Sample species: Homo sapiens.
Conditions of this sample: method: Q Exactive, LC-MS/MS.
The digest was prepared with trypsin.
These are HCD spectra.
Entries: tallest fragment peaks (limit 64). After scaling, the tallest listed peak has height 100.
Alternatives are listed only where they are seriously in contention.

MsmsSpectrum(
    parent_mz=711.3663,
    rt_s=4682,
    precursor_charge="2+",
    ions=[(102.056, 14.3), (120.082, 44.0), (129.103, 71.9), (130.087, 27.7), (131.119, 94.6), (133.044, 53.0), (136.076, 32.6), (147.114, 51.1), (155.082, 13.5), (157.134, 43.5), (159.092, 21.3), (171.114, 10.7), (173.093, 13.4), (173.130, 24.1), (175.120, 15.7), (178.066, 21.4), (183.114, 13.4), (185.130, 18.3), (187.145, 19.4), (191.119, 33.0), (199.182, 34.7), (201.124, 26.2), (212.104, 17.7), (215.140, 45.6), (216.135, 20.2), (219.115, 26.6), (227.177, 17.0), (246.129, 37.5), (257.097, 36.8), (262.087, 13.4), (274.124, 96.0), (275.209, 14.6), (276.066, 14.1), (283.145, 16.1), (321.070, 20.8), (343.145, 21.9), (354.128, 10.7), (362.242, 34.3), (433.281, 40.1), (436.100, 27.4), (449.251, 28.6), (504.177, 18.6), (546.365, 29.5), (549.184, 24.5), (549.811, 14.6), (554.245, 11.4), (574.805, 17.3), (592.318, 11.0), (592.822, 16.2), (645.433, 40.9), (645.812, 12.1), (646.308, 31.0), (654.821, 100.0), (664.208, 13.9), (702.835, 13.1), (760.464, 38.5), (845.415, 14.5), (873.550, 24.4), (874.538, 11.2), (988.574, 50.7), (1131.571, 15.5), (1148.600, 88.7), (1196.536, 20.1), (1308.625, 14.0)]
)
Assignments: y11 2+ 654.82, b2 274.12, y10 1148.60, y1-H2O 129.10, immonium C(cam) 133.04, y1 147.11, y9 988.57, LA-CO internal 157.13, y6 645.43, y4 433.28, y7 760.46, a2 246.13, y3 362.24, y11-NH3 2+ 646.31, y5 546.37, y1-NH3 130.09, C[+57.0215]C[+57.0215]D internal 436.10, b4 549.18, y8 873.55, C[+57.0215]C[+57.0215] internal 321.07, SK internal 216.14, C[+57.0215]DLD internal 504.18, LA internal 185.13, y10 2+ 574.81, y10-NH3 1131.57, y2 275.21, C[+57.0215]D internal 276.07, y11 1308.63, y11-H2O 2+ 645.81
Match: IC[+57.0215]C[+57.0215]DLDVLASKK
Conf.: very strong
Modified residues: carbamidomethylation on C2 and carbamidomethylation on C3
Molecular formula: C59H104N16O20S2
Theoretical neutral mass: 1420.7054 Da
Share of listed intensity explained: 58%
Backbone bonds with an ion: 11 of 11
Protein: Propionyl-CoA carboxylase beta chain, mitochondrial (PCCB, P05166)
Position in protein: 515-526
Order not shown by the fragments: none